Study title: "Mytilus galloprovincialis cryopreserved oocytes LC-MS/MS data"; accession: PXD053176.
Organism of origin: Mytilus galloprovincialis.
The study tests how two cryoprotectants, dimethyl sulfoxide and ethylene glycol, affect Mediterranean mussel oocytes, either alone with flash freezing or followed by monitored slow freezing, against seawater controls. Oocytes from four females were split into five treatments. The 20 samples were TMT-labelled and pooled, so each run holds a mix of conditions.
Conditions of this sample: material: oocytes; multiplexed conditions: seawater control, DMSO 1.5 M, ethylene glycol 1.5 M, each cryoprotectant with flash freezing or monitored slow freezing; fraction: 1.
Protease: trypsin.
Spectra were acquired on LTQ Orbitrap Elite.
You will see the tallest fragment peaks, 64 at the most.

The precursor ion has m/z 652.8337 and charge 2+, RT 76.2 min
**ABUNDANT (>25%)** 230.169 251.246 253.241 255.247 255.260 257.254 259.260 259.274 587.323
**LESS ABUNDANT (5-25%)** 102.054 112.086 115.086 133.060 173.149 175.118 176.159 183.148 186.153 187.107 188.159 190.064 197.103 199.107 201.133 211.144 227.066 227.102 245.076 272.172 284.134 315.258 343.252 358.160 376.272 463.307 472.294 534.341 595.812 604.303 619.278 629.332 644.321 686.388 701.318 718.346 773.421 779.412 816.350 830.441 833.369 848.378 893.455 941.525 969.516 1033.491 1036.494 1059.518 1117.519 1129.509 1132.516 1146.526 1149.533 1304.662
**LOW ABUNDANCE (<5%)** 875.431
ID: [TMT6plex]-LEDVSGRGEN
Certainty: 0.99
Could also be: none
Mods: a TMT 6/10/11-plex tag on the N-terminus
Intensity explained: 28%
Precursor neutral mass: 1303.653 Da
Order not shown by the fragments: R7-E9
Labelled peaks: {"133.060": "y1", "619.278": "y6", "718.346": "y7", "833.369": "y8", "343.252": "b1", "472.294": "b2", "587.323": "b3", "686.388": "b4", "773.421": "b5", "830.441": "b6", "245.076": "y2-NH3", "701.318": "y7-NH3", "816.350": "y8-NH3", "969.516": "b7-NH3", "315.258": "a1", "644.321": "prec-NH3^2", "1304.662": "prec", "102.054": "imm E", "112.086": "imm R-NH3", "230.169": "cleaved tag"}